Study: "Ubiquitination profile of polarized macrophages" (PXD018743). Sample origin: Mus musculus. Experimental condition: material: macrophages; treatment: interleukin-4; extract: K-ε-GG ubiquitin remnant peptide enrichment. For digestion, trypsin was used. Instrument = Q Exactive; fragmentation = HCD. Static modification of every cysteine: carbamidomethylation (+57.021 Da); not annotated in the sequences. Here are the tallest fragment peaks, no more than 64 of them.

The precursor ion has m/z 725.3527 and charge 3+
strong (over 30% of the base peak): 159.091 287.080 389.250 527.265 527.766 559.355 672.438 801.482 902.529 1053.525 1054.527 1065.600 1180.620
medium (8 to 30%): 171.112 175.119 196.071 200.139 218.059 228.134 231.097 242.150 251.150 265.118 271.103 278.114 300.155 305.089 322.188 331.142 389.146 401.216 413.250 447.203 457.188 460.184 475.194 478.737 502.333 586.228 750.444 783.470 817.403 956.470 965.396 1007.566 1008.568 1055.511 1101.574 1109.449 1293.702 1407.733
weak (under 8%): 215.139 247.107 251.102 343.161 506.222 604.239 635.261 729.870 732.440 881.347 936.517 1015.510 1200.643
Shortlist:
1. GSCGLEYNLDYTELGLK[GG]K (99%)
Mods: a diglycine remnant of ubiquitin on K17
Formula: C94H148N24O33S
Monoisotopic mass: 2173.0361 Da
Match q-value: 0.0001
Species: Mus musculus
Observed mass: 2173.036 Da
Order not fixed by the main ion series: G1-C3, G4-L5, K17-K18
Labelled peaks: 171.112 [int GL], 200.139 [int NL-CO], 218.059 [int CG], 228.134 [int NL], 231.097 [int TE], 247.107 [int YT-H2O], 265.118 [int YT], 278.114 [int YN], 287.080 [b3-H2O], 300.155 [int GLE], 305.089 [b3], 331.142 [int CGL], 343.161 [int NLD], 389.250 [y2], 413.250 [int GLK[GG]], 447.203 [a5], 457.188 [b5-H2O], 460.184 [int CGLE], 475.194 [b5], 502.333 [y3], 506.222 [int YNLD], 559.355 [y4], 586.228 [b6-H2O], 604.239 [b6], 672.438 [y5], 783.470 [y6-H2O], 801.482 [y6], 881.347 [b8], 902.529 [y7], 1065.600 [y8], 1109.449 [b10], 1180.620 [y9], 1293.702 [y10], 1407.733 [y11]